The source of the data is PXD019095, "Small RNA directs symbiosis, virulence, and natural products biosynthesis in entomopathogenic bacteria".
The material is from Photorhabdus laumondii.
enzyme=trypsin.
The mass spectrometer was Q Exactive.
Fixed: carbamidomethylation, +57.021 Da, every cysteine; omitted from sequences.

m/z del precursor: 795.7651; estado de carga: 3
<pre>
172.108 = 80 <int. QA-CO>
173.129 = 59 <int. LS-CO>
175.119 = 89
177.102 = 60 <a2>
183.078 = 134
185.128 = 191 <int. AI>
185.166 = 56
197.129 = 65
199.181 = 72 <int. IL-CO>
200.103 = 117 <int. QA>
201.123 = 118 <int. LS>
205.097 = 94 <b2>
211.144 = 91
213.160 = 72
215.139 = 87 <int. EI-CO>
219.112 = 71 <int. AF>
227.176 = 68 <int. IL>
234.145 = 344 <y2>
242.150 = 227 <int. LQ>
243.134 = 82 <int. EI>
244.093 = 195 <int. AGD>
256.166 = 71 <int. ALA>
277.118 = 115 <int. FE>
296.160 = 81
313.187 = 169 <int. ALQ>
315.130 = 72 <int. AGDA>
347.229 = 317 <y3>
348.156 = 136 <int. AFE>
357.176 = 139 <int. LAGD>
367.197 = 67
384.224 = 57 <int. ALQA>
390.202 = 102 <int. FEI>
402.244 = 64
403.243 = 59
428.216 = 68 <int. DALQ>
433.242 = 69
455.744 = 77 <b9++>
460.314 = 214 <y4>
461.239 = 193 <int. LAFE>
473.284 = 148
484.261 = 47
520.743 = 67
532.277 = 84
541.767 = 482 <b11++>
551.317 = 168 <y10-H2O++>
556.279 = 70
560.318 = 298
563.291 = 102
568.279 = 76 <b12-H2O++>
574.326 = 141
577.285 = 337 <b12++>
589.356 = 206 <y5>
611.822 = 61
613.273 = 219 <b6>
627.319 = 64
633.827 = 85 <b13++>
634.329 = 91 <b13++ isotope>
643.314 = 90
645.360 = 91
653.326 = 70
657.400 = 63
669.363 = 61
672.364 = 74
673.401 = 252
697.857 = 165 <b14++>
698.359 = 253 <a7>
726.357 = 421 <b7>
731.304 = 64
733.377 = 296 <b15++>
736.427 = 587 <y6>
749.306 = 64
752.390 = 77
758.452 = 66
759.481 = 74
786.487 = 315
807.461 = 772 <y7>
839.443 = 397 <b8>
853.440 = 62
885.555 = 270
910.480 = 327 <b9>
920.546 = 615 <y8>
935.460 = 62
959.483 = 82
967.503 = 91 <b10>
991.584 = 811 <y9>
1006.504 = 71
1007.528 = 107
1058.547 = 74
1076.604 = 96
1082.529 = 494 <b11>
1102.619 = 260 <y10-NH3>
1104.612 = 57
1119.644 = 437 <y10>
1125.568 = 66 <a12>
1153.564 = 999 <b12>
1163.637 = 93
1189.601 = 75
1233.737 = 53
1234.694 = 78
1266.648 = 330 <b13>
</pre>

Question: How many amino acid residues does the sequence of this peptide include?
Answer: The peptide is 23 residues long.

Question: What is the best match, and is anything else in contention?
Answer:
#1 FGEAHAILAGDALQALAFEILSK, 99%